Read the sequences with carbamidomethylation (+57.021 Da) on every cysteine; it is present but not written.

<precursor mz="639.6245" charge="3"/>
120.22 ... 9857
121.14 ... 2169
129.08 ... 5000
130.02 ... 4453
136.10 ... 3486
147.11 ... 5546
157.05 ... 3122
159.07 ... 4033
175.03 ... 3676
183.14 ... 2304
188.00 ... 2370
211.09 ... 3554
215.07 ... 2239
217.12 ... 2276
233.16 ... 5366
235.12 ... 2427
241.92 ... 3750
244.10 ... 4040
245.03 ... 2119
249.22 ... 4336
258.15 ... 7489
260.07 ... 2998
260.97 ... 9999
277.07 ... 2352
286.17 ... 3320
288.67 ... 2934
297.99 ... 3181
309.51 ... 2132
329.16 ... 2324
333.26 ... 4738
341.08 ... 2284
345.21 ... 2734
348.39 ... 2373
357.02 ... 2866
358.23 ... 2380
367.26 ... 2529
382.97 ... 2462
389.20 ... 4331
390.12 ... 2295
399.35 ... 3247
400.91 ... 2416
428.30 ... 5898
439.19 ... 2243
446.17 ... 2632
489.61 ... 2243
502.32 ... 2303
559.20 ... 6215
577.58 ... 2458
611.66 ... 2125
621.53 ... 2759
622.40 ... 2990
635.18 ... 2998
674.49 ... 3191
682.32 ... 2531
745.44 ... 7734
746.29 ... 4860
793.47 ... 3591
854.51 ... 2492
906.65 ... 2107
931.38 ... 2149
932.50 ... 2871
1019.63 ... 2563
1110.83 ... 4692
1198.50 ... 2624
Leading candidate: DSGMEDFGFSVADGLLEK
Reliability: firm
Modifications: none; Formula: C83H125N19O31S; Calculated monoisotopic mass: 1915.8510 Da; Precursor mass error: +0.4 ppm; Share of listed intensity explained: 29%; Bond coverage: 9 of 17; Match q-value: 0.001; Protein: Glutamate receptor-interacting protein 1 (Grip1, P97879); Protein positions: 994-1011; Taxon: Rattus norvegicus; Precursor neutral mass: 1915.852 Da
Peak labels:
| m/z | ion |
|---|---|
| 120.22 | imm(F) |
| 129.08 | y1-H2O |
| 147.11 | y1 |
| 175.03 | a2 |
| 260.07 | b3 |
| 389.20 | y3 |
| 502.32 | y4 |
| 559.20 | y5 |
| 622.40 | b12^2 |
| 635.18 | b6 |
| 674.49 | y6 |
| 745.44 | y7 |
| 746.29 | y7+i |
| 931.38 | y9 |

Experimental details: organism=Rattus norvegicus. Sample conditions: material: cortical neuron lysate; time: 7 days in vitro; extract: GST-14-3-3 epsilon pull-down. Digestion protease: trypsin. Source instrument: Orbitrap Fusion. Expect fragment mass errors of up to 0.5 m/z.